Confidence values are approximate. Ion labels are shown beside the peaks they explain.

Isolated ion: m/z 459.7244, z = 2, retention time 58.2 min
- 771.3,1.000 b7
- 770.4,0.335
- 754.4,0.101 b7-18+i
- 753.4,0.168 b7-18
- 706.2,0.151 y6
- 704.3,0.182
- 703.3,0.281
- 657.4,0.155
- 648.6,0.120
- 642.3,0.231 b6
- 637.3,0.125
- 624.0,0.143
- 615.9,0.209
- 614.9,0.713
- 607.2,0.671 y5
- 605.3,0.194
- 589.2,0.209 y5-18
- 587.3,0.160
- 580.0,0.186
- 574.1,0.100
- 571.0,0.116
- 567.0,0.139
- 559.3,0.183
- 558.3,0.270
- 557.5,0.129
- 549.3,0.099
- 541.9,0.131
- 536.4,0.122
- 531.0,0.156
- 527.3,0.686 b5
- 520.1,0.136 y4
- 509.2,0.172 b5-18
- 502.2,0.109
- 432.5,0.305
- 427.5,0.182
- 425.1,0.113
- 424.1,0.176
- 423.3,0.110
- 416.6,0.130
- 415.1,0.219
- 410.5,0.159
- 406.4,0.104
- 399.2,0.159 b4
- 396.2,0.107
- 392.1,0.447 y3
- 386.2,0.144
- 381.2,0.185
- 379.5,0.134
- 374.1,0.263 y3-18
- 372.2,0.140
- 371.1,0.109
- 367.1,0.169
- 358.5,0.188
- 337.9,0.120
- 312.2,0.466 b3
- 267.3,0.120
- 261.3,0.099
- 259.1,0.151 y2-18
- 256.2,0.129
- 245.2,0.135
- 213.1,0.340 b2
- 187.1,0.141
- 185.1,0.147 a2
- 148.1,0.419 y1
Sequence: VLVSQDEE
Confidence in the match: confident, 99%
PTMs: none
Error: +0.1 ppm
Matched intensity: 43%
Source protein: Respiratory supercomplex factor 2 homolog C1565.01 (rcf2, Q9P3B2)
Residues: 203-210
Protein's organism: Schizosaccharomyces pombe
Measured neutral mass: 917.434 Da
Residues the ladder does not order: V1-L2

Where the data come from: Species sampled: Schizosaccharomyces pombe OY26. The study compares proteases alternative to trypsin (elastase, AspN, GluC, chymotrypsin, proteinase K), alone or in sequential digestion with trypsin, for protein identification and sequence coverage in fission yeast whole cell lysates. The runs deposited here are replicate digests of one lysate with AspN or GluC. Recorded for this sample: strain: oy26; material: whole cell lysate; extract: in-gel digest with GluC. Enzyme: Glu-C. Instrument used: LTQ Orbitrap Elite. Fragmentation used: CID. Fragments were measured at unit resolution, so match them within 0.5 m/z.